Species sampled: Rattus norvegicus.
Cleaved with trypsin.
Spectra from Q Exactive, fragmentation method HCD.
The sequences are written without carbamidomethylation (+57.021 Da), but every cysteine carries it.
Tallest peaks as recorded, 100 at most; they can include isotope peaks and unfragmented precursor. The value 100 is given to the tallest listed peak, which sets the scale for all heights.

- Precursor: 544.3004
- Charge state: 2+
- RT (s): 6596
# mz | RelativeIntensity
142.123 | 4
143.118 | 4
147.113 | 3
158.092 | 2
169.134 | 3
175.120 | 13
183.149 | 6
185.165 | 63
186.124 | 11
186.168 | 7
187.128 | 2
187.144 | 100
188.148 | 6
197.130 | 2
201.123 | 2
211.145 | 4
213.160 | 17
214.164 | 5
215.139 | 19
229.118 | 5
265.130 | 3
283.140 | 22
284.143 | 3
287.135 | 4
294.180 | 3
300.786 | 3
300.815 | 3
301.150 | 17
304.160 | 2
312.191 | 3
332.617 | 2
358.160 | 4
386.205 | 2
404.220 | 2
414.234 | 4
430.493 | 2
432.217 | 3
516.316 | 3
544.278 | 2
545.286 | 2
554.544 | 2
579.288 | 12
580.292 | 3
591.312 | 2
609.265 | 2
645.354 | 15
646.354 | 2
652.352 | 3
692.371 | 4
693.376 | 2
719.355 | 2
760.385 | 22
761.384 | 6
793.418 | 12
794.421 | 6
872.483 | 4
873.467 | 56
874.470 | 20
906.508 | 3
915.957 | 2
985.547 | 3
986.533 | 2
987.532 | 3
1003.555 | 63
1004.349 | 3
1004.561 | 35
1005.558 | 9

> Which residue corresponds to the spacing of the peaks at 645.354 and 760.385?
The separation is 115.031, consistent with aspartate (D) at residue mass 115.027.

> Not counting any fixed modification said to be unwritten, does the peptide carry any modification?
Yes. To report: deamidation on Q8.

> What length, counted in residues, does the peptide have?
Length: 9 residues.

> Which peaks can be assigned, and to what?
y1 +R at 175.120 | y2 +Q(+0.98) at 304.160 | y4 +LV at 516.316 | y5 +E at 645.354 | y6 +D at 760.385 | y7 +L at 873.467 | y8 +I at 986.533 | b2 +TI at 215.139 | y1-17 at 158.092 | y2-17 at 287.135 | y3-17 at 386.205 | b2-18 at 197.130 | a2 at 187.144 | int(LV-28) at 185.165 | int(LD-28) at 201.123 | int(LV) at 213.160 | int(LD) at 229.118 | int(LDE) at 358.160 | int(LV-28) iso1 at 186.168 | a2 iso1 at 188.148 | int(LV) iso1 at 214.164 | y5 iso1 at 646.354 | y6 iso1 at 761.384 | y7 iso1 at 874.470

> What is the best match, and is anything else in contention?
TILDELVQ(+0.98)R
Conf.: strong

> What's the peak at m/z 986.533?
The peak at m/z 986.533 belongs to y8, i.e. the last 8 residues (ILDELVQR), charge 1+.